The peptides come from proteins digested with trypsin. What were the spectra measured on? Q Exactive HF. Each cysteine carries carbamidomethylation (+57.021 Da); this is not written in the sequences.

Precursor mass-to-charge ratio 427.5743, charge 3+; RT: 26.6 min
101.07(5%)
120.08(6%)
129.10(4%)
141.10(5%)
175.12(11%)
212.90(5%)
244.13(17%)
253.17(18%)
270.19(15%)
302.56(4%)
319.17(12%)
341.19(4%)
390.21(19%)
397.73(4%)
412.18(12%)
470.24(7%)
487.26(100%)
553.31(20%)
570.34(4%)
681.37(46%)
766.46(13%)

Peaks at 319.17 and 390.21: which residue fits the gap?
The spacing of 71.04 matches alanine (A), whose residue mass is 71.04.

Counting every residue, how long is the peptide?
A total of 12 residues.

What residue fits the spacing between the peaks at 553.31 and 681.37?
The two peaks differ by 128.06; this matches glutamine (Q), residue mass 128.06.

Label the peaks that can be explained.
175.12: y1, 319.17: y3, 390.21: y4, 487.26: y5, 244.13: y5++, 270.19: b2, 553.31: b5, 681.37: b6, 341.19: b6++, 397.73: b7++, 470.24: y5-NH3, 253.17: b2-NH3, 412.18: int PGEQ, 101.07: Q immonium

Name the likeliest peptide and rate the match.
LRPGEQLPASGR (99%)

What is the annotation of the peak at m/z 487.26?
Peak m/z 487.26 -> y5: the last 5 residues (PASGR), charge 1+.

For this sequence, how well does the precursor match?
Computed m/z 427.5738, giving +1.1 ppm error.